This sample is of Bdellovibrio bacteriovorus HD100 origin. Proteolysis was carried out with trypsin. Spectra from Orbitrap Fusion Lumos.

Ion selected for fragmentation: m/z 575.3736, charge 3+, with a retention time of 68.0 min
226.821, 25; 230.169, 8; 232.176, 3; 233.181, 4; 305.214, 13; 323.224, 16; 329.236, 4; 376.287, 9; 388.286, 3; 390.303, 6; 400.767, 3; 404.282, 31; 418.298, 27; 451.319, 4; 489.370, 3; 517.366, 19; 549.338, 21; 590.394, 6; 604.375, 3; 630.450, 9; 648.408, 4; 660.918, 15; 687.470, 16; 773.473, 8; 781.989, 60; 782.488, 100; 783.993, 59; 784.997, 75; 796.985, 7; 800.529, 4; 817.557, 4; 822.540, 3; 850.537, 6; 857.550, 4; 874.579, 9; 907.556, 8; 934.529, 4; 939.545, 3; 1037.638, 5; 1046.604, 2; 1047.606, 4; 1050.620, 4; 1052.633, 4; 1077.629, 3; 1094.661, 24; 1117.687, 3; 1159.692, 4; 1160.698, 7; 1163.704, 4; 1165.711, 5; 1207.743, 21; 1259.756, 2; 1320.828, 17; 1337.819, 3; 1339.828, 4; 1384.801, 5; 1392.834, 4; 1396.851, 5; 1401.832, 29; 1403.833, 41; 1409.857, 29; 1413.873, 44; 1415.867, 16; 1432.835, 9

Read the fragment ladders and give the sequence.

Precursor record: m/z 575.3736 | charge 3+ | neutral mass 1723.099 Da.

The y series goes from the C-terminus, and its starting value is water plus a proton (19.018):
y ion 817.557: +798.539 = residues not identified by this step
y ion 874.579: +57.022 = G
y ion 1037.638: +163.059 = Y
y ion 1094.661: +57.023 = G
y ion 1207.743: +113.082 = L/I
y ion 1320.828: +113.085 = L/I
End of the y ladder to MH+: 403.28 = V with the terminal +304.21

Stepping through the b ions from the N-terminus, beginning from a proton (1.007):
b1 404.282: +403.275 = V with the terminal +304.21
b2 517.366: +113.084 = L/I
b3 630.450: +113.084 = L/I
b4 687.470: +57.020 = G
b5 850.537: +163.067 = Y
b6 907.556: +57.019 = G
b8 1117.687: +210.131 = a mass that would fit L/I + P
MH+ minus water minus the last b ion: 588.41 = a mass that would fit K(+304.21) + R

Reading, N- to C-terminus: (tmtpro)-VLLGYG<gap 210.131><gap 588.41> (unresolved stretches are given as masses). L = Leu or Ile.

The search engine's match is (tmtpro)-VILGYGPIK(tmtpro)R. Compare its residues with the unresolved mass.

- PI: calculated 210.137, observed 210.131
- K(tmtpro)R: calculated 588.403, observed 588.41
Total: 1723.101 Da calculated, 1723.099 Da from the precursor.

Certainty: confident, 99%
Annotated peaks: 817.557 -> y4 | 874.579 -> y5 | 1037.638 -> y6 | 1094.661 -> y7 | 1207.743 -> y8 | 604.375 -> y8++ | 1320.828 -> y9 | 660.918 -> y9++ | 404.282 -> b1 | 517.366 -> b2 | 630.450 -> b3 | 687.470 -> b4 | 850.537 -> b5 | 907.556 -> b6 | 1117.687 -> b8 | 590.394 -> y2-NH3 | 800.529 -> y4-NH3 | 400.767 -> y4-NH3++ | 857.550 -> y5-NH3 | 1077.629 -> y7-NH3 | 376.287 -> a1 | 489.370 -> a2 | 822.540 -> a5 | 305.214 -> tag ion